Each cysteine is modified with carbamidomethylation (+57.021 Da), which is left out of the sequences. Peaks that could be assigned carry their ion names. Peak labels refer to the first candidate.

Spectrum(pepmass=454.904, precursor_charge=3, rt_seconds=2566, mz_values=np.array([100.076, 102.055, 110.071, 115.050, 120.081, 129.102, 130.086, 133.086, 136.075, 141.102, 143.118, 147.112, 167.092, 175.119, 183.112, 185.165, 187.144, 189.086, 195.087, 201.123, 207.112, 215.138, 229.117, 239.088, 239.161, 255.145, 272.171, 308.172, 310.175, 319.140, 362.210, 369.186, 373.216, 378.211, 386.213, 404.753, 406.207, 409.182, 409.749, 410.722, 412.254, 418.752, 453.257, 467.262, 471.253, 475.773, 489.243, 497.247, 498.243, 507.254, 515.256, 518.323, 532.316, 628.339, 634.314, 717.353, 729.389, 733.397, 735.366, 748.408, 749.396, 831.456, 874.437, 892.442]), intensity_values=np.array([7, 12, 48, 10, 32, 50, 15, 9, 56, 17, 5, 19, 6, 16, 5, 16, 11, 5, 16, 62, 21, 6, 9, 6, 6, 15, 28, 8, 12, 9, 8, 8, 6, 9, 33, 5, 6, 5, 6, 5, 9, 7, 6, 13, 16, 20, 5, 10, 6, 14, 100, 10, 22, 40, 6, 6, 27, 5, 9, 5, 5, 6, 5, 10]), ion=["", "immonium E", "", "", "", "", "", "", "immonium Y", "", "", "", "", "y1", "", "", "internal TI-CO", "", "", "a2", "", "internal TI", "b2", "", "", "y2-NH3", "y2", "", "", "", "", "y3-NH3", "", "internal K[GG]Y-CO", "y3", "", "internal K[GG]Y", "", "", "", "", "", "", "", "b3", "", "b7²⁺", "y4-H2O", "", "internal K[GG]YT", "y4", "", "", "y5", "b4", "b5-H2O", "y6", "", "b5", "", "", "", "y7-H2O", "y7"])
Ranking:
#1 DLK[GG]YTIENPR (99%)
Chemical formula: C59H95N17O20; Matched intensity: 53%; Backbone bonds with an ion: 8 of 9; Protein: Staphylococcal nuclease domain-containing protein 1 (Snd1, Q78PY7); Location: 175-184; Stretches of unproven order: D1-L2

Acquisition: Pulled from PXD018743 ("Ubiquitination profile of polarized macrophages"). Species sampled: Mus musculus. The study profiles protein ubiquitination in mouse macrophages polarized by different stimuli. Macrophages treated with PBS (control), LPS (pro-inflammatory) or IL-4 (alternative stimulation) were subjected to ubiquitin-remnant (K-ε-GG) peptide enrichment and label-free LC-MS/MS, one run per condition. Recorded for this sample: material: macrophages; treatment: vehicle (PBS); extract: K-ε-GG ubiquitin remnant peptide enrichment. Proteins were digested with trypsin. Data were collected with HCD fragmentation on Q Exactive.